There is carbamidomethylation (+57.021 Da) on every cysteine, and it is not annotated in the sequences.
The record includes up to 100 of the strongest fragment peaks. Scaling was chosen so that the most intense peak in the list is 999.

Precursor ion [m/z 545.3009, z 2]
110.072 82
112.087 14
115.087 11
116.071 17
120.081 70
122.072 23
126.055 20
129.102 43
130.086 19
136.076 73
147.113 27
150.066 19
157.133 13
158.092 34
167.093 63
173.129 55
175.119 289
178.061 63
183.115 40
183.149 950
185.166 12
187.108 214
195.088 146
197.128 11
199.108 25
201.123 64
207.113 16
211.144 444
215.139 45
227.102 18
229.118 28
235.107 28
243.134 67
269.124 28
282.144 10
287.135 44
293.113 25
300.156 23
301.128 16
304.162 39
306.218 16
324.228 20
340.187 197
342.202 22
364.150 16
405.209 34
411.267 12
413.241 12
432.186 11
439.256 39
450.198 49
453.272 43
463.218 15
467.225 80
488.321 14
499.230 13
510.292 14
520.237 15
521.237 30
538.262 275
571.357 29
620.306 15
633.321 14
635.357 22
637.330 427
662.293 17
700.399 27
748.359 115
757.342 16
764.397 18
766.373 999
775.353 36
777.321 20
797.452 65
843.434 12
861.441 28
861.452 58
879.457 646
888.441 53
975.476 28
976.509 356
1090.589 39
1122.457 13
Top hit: LPIEVAYER 50% or IPIEVAYER 50%
Assigned peaks (top candidate):
imm. R-NH3 112.087
imm. Y 136.076
y1-NH3 158.092
y1 175.119
a2 183.149
int. EV-CO 201.123
int. AY-CO 207.113
b2 211.144
int. IE-CO 215.139
int. EV 229.118
int. AY 235.107
int. IE 243.134
int. EVA-H2O 282.144
y2-NH3 287.135
int. YE 293.113
int. EVA 300.156
y2 304.162
b3-H2O 306.218
b3 324.228
int. PIE 340.187
int. IEV 342.202
int. AYE 364.150
int. IEVA 413.241
int. PIEV 439.256
y3-NH3 450.198
b4 453.272
int. EVAY 463.218
y3 467.225
int. PIEVA 510.292
y4-NH3 521.237
y4 538.262
y5-NH3 620.306
y5 637.330
y6-H2O 748.359
y6 766.373
y7-H2O 861.452
y7 879.457
y8 976.509

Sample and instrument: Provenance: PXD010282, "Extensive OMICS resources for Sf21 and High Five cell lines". Species listed for the study: Spodoptera frugiperda and Trichoplusia ni. Experimental condition: strain: Sf21; material: cells; extract: tryptic peptides, high pH reversed-phase prefractionated; method: MaxQuant Andromeda peak list, HCD FTMS. enzyme=trypsin. The software merged each recognised isotope cluster into one peak at charge 1.